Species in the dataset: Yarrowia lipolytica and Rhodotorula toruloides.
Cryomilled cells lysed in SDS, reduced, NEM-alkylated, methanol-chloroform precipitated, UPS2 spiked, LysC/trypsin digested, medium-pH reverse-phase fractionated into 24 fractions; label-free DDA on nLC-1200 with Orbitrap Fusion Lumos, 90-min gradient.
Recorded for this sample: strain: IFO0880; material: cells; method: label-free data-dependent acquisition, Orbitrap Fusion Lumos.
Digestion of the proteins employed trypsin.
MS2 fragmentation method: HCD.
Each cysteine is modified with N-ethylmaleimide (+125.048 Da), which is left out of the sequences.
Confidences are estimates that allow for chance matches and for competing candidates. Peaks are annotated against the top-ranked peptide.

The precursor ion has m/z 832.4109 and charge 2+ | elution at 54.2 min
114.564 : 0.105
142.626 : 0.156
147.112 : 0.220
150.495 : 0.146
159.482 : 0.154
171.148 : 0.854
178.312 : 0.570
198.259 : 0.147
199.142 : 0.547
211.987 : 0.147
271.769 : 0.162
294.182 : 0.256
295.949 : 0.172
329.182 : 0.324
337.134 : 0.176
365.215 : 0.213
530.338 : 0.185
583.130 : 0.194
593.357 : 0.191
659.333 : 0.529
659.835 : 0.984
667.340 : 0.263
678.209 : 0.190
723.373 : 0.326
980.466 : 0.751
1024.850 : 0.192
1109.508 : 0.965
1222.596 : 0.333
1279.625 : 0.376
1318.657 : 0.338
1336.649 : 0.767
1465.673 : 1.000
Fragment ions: 147.112 y1 +K; 294.182 y2 +F; 365.215 y3 +A; 723.373 y6 +TEQ; 980.466 y8 +EQ; 1109.508 y9 +E; 1222.596 y10 +I; 1279.625 y11 +G; 1336.649 y12 +G; 1465.673 y13 +E; 199.142 b2 +VV; 171.148 a2
First choice: VVEGGIEEQTEQAFK
P(correct): 99%
PTMs: none
Formula: C72H114N18O27
Monoisotopic mass: 1662.8101 Da
Precursor mass error: -1.7 ppm
Share of listed intensity explained: 55%
Bonds covered: 10 of 14
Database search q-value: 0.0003
Measured neutral mass: 1662.807 Da
Order not shown by the fragments: E8-Q9, T10-Q12